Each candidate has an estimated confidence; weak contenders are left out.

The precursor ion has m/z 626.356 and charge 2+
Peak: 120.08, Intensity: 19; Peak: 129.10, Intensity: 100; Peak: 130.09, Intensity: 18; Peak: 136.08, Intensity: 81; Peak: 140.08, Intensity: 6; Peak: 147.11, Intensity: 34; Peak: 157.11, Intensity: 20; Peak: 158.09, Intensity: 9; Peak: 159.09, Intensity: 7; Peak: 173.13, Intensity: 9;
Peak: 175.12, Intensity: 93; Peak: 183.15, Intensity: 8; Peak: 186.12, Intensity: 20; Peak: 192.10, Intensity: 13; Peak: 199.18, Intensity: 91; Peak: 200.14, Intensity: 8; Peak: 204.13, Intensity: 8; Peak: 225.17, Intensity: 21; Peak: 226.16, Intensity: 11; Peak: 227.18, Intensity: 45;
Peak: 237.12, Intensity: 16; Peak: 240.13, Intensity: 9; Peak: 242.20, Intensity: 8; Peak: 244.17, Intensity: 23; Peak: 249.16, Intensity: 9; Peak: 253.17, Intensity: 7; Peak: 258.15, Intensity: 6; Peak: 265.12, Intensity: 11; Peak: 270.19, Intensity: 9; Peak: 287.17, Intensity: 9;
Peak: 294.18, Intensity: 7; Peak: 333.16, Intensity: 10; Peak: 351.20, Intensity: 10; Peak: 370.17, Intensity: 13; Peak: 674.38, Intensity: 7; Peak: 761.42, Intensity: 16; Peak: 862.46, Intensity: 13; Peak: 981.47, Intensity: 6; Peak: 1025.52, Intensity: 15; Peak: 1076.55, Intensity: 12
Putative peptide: LLYTSGSTGKPK
Estimated probability: 70%
Next best: ILYTSGSTGKPK (confidence 10%); IIYTSGSTGKPK (confidence 10%)
Marked peaks, assuming the first: 129.10 -> y1-H2O+ | 130.09 -> y1-NH3+ | 136.08 -> Y immonium | 147.11 -> y1+ | 186.12 -> int. GK | 199.18 -> a2+ | 226.16 -> y2-H2O+ | 227.18 -> b2+ | 237.12 -> int. YT-CO | 244.17 -> y2+ | 265.12 -> int. YT | 287.17 -> int. TGK | 674.38 -> y7+ | 761.42 -> y8+ | 862.46 -> y9+

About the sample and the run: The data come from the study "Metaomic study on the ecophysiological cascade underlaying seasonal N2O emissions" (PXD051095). Recorded for this sample: organism: wastewater treatment plant microbial community; extract: total protein, tryptic peptides. Proteins were digested with trypsin. The mass spectrometer used was Q Exactive Plus, with HCD as the fragmentation method.